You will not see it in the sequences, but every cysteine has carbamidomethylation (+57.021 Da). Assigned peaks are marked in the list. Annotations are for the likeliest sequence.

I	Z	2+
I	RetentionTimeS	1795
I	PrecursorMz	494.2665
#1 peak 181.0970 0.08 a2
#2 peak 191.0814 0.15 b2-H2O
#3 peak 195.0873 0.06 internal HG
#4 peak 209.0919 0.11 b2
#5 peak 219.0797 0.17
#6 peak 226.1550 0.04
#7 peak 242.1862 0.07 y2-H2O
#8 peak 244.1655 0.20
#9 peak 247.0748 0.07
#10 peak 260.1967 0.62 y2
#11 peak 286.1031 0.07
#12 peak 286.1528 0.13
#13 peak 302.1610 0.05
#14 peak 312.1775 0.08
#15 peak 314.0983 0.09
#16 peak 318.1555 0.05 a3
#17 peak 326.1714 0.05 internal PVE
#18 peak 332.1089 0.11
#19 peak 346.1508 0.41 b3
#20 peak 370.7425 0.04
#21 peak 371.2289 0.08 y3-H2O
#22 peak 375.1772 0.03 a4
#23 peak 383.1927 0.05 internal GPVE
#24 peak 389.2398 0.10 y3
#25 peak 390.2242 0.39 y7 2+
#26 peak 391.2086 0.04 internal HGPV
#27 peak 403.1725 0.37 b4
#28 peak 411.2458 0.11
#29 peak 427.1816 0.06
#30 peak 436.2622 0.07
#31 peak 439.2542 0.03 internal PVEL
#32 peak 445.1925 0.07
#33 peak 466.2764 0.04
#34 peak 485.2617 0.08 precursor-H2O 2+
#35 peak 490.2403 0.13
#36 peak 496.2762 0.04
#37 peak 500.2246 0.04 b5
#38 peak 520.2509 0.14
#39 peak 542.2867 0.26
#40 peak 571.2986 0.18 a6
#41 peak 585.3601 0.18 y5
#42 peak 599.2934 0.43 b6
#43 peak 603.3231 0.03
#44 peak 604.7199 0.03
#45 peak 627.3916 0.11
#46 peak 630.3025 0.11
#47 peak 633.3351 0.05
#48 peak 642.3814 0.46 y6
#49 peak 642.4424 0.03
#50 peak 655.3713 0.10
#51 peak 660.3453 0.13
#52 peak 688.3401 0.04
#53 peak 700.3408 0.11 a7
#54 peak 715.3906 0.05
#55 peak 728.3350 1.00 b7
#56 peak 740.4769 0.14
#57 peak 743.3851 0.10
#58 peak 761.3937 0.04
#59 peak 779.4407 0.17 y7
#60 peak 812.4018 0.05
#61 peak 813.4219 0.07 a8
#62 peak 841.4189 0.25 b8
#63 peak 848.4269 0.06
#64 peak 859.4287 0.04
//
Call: (-17.03)-QPHGPVELK
Match probability: 0.99
Theoretical neutral mass: 986.5185 Da
Precursor mass error: -0.1 ppm
Explained intensity: 65%
Cleavages seen: 7 of 8
Taxon: Chaetomium thermophilum
Order taken from the database: Q1-P2

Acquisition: Sample organism: Thermochaetoides thermophila. Experimental condition: material: purified mitochondrial complex I. Digestion: trypsin. Spectra were recorded on Orbitrap Fusion Lumos using HCD fragmentation.